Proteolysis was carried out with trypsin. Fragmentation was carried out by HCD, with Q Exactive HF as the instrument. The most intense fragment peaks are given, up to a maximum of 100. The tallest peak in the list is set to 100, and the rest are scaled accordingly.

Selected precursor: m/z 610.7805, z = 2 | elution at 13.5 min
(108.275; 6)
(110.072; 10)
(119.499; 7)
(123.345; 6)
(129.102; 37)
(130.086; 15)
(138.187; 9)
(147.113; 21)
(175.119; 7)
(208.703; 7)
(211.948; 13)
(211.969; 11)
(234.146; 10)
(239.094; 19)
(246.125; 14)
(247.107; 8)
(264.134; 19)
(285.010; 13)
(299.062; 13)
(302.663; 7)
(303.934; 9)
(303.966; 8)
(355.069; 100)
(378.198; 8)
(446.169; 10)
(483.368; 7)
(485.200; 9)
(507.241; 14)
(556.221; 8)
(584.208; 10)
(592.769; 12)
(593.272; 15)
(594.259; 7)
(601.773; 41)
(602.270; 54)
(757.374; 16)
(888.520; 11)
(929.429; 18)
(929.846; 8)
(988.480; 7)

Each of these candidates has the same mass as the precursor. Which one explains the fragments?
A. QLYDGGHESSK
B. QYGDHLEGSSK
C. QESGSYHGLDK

QYGDHLEGSSK, option B.

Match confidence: high, 99%
Fragment annotation:
| m/z | ion |
|---|---|
| 110.072 | imm H |
| 129.102 | y_1-H2O |
| 130.086 | y_1-NH3 |
| 147.113 | y_1 |
| 234.146 | y_2 |
| 264.134 | a_2 |
| 378.198 | y_4 |
| 446.169 | b_4-H2O |
| 485.200 | b_9-H2O(2+) |
| 507.241 | y_5 |
| 584.208 | b_5-NH3 |
| 601.773 | precursor-H2O(2+) |
| 602.270 | precursor-NH3(2+) |
| 757.374 | y_7 |
| 929.429 | y_9 |